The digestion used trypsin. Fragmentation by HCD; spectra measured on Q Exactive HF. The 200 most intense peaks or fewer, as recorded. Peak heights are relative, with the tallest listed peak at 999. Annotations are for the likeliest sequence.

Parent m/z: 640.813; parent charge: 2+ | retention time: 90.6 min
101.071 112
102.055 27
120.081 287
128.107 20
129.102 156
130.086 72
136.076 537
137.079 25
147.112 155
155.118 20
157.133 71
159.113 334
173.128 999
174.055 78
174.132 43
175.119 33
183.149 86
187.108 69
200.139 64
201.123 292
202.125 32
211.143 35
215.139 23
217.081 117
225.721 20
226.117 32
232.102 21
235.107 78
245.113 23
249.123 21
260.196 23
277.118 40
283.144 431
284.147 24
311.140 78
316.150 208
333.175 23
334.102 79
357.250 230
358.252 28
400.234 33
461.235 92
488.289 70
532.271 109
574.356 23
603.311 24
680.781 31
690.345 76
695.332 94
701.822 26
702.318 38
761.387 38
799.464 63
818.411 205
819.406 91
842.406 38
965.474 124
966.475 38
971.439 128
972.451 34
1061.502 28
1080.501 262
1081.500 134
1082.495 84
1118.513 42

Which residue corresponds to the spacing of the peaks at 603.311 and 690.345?
The observed gap, 87.034, agrees with the residue mass of serine (S), 87.032.

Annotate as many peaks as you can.
| m/z | ion |
|---|---|
| 147.112 | y1 +K |
| 260.196 | y2 +L |
| 357.250 | y3 +P |
| 488.289 | y4 +M |
| 603.311 | y5 +D |
| 690.345 | y6 +S |
| 761.387 | y7 +A |
| 818.411 | y8 +G |
| 965.474 | y9 +F |
| 1080.501 | y10 +D |
| 201.123 | b2 +TV |
| 316.150 | b3 +D |
| 129.102 | y1-H2O |
| 130.086 | y1-NH3 |
| 173.128 | a2 |
| 183.149 | int(PL-CO) |
| 211.143 | int(PL) |
| 120.081 | Imm-F |
| 174.132 | a2 iso1 |
| 202.125 | b2 iso1 |
| 358.252 | y3 iso1 |
| 966.475 | y9 iso1 |
| 1081.500 | y10 iso1 |
| 1082.495 | y10 iso2 |

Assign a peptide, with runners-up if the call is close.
{"TVDFGASDMPLK": "99%"}